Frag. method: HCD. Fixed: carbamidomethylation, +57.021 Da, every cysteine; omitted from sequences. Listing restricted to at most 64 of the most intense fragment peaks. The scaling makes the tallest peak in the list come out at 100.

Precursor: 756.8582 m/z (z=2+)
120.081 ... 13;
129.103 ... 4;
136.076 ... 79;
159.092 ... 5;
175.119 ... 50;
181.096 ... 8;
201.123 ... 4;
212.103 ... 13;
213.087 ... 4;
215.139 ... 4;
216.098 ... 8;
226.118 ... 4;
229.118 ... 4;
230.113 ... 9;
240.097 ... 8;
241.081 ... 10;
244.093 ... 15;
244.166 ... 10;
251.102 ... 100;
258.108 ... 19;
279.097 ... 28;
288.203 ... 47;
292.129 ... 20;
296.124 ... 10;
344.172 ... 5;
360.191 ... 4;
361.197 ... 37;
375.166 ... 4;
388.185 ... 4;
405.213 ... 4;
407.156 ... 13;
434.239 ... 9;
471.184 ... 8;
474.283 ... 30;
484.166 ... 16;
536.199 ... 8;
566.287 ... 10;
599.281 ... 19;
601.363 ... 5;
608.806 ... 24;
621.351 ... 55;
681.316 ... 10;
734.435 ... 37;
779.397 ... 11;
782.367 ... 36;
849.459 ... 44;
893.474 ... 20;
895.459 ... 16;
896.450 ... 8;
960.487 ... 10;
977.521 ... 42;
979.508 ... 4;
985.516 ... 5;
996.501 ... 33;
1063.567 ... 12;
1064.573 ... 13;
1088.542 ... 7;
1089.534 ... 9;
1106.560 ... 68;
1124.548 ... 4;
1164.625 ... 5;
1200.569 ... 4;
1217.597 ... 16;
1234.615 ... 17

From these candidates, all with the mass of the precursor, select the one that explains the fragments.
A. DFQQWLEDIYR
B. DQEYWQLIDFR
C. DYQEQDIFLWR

C, sequence DYQEQDIFLWR.

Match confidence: 0.99
Peaks accounted for: 251.102 = a2, 136.076 = imm(Y), 1106.560 = y8, 621.351 = y4, 175.119 = y1, 849.459 = y6, 977.521 = y7, 734.435 = y5, 361.197 = y2, 474.283 = y3, 279.097 = b2, 608.806 = y9-H2O 2+, 292.129 = int(YQ), 258.108 = int(QE), 1234.615 = y9, 1217.597 = y9-NH3, 244.093 = int(QD), 120.081 = imm(F), 407.156 = b3, 960.487 = y7-NH3, 1089.534 = y8-NH3, 230.113 = int(QE-CO), 216.098 = int(QD-CO), 536.199 = b4, 240.097 = int(QE-H2O), 1088.542 = y8-H2O, 344.172 = y2-NH3, 159.092 = imm(W), 201.123 = int(DI-CO), 229.118 = int(DI)